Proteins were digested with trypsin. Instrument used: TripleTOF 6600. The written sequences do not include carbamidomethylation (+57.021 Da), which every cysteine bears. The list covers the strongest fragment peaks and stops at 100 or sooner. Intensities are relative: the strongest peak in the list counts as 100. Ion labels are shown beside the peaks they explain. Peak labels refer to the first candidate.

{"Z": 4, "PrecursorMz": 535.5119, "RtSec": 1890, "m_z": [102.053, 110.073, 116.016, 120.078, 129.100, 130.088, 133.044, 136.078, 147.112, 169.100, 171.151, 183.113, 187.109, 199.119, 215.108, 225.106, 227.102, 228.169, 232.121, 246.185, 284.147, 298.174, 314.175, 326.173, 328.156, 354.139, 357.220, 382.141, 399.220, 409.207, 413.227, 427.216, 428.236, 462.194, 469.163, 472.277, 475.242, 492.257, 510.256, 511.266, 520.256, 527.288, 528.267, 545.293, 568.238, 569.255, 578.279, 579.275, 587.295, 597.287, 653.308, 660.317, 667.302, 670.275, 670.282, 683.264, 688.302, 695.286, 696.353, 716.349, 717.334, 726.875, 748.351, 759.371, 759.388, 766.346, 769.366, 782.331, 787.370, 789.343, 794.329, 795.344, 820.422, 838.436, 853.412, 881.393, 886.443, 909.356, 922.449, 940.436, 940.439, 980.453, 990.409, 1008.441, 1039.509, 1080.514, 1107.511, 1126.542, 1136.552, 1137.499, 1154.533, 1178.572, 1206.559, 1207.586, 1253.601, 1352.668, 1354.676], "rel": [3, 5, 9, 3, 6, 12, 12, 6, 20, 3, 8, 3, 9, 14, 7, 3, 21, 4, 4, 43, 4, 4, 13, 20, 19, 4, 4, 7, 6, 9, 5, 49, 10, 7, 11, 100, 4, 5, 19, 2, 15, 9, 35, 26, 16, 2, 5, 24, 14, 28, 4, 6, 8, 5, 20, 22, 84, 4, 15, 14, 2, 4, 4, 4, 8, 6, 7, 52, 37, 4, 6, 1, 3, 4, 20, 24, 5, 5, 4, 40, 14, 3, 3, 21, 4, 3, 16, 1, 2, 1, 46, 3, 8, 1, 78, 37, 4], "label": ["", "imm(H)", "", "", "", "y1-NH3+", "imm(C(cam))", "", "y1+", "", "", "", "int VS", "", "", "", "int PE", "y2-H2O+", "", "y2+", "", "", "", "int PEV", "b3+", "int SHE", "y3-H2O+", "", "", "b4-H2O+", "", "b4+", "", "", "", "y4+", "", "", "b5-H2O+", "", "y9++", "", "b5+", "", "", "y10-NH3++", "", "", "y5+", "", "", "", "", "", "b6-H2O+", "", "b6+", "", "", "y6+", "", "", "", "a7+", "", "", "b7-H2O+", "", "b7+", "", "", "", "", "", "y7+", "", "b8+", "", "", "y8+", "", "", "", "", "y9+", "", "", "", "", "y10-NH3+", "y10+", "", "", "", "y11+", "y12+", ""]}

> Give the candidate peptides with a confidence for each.
TPEVTCVVVDVSHEDPEVK, 99%

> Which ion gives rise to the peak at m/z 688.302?
The peak at m/z 688.302 is the ion b6+, which here means the first 6 residues (TPEVTC), charge 1+.

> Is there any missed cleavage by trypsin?
Zero.

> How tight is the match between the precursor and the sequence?
Taking 535.5123 as the calculated m/z, the error equals -0.8 ppm.

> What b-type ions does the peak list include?
b3, b4, b5, b6, b7 and b8.